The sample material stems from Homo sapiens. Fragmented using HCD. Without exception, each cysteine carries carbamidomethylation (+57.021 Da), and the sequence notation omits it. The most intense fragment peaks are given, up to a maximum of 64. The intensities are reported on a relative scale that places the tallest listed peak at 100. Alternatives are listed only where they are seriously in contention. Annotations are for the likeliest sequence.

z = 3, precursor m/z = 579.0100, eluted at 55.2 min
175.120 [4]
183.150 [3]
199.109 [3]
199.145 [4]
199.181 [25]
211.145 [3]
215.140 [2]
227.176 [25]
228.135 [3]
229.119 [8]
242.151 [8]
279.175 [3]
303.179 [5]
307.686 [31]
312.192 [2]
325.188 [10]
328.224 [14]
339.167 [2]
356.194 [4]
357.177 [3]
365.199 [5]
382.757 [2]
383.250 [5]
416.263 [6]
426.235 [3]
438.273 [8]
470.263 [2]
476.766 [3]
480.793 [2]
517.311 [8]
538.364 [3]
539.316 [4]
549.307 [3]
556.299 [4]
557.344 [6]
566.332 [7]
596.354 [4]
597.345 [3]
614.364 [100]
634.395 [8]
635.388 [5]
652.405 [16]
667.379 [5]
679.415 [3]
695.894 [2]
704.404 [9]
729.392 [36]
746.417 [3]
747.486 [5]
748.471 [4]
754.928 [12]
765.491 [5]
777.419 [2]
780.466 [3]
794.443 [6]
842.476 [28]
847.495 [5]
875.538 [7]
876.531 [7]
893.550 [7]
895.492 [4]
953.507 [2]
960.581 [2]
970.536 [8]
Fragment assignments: 175.120 y1; 303.179 y2; 416.263 y3; 517.311 y4; 614.364 y5; 307.686 y5^2+; 729.392 y6; 365.199 y6^2+; 842.476 y7; 970.536 y8; 704.404 y12^2+; 754.928 y13^2+; 227.176 b2; 328.224 b3; 538.364 b5; 652.405 b6; 765.491 b7; 893.550 b8; 596.354 y5-H2O; 356.194 y6-H2O^2+; 953.507 y8-NH3; 476.766 y8-H2O^2+; 695.894 y12-NH3^2+; 746.417 y13-NH3^2+; 634.395 b6-H2O; 747.486 b7-H2O; 875.538 b8-H2O; 199.181 a2; 183.150 internal PL-CO; 199.109 internal TP; 211.145 internal PL; 215.140 internal LT; 228.135 internal LN; 229.119 internal ID; 242.151 internal LQ; 312.192 internal LTP; 325.188 internal PLN; 357.177 internal QID; 426.235 internal TPLN; 438.273 internal PLNL; 470.263 internal LQID; 566.332 internal PLNLQ; 679.415 internal PLNLQI
Proposed peptide: LLTPLNLQIDPTIQR
Match probability: 99%
Runners-up: none
Modifications: none
Molecular formula: C78H135N21O23
Calculated monoisotopic mass: 1734.0040 Da
Precursor error: +2.4 ppm
Explained intensity: 85%
Cleavages seen: 12 of 14
From protein: Keratin, type II cytoskeletal 6A (KRT6A, P02538)
Protein's organism: Homo sapiens
Neutral mass: 1734.008 Da
Order not shown by the fragments: P4-L5